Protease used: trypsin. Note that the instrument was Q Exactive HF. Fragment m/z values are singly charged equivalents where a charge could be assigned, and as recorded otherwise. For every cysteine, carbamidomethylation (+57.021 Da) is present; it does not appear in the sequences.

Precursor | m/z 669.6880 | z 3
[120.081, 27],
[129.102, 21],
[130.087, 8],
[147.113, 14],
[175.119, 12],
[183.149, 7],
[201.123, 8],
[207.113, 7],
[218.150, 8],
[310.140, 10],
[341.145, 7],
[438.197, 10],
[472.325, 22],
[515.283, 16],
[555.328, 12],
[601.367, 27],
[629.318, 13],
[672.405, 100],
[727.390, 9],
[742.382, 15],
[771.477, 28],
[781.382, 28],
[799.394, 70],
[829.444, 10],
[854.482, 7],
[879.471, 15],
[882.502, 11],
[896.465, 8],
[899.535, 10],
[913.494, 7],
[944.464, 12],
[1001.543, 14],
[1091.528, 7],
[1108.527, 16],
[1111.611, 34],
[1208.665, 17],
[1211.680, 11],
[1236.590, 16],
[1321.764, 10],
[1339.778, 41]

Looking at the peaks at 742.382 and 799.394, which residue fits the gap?
The observed gap, 57.012, agrees with the residue mass of glycine (G), 57.021.

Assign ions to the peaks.
175.119 = y1 +R, 472.325 = y4 +ALI, 601.367 = y5 +E, 672.405 = y6 +A, 771.477 = y7 +V, 899.535 = y8 +Q, 1111.611 = y10 +PD, 1208.665 = y11 +P, 742.382 = b6, 799.394 = b7 +G, 1108.527 = b10 +PPD, 1236.590 = b11 +Q, 882.502 = y8-NH3, 781.382 = b7-H2O, 310.140 = PPD internal, 341.145 = PDQ internal, 438.197 = PPDQ internal

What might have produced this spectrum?
- EDIRDLGPPDQVAEALIR 99%